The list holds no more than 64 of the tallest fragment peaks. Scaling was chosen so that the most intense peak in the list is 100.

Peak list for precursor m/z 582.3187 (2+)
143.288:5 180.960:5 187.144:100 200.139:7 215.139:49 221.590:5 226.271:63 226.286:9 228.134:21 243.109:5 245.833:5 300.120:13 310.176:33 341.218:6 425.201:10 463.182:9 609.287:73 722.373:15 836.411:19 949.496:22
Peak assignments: y2 +YK at 310.176; y3 +N(deam) at 425.201; y5 +PS at 609.287; y6 +I at 722.373; y7 +N at 836.411; y8 +L at 949.496; b2 +TL at 215.139; a2 at 187.144; int LN-28 at 200.139; int LN at 228.134; int PSN(deam) at 300.120; int LLN at 341.218; int PSN(deam)Y at 463.182
Matches:
1. TLLNIPSN(deam)YK - 98%
Elemental formula: C53H86N12O17 | Monoisotopic mass: 1162.6234 Da | Share of listed intensity explained: 79% | Cleavages seen: 6 of 9 | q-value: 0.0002 | Protein match: Phosphoserine aminotransferase (CHLRE_07g331550v5, A8IH03) | Protein positions: 104-113

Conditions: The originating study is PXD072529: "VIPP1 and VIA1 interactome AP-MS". Species in the dataset: Synechocystis sp. PCC 6803 and Chlamydomonas reinhardtii. The digest was prepared with trypsin. Fragmentation was carried out by HCD.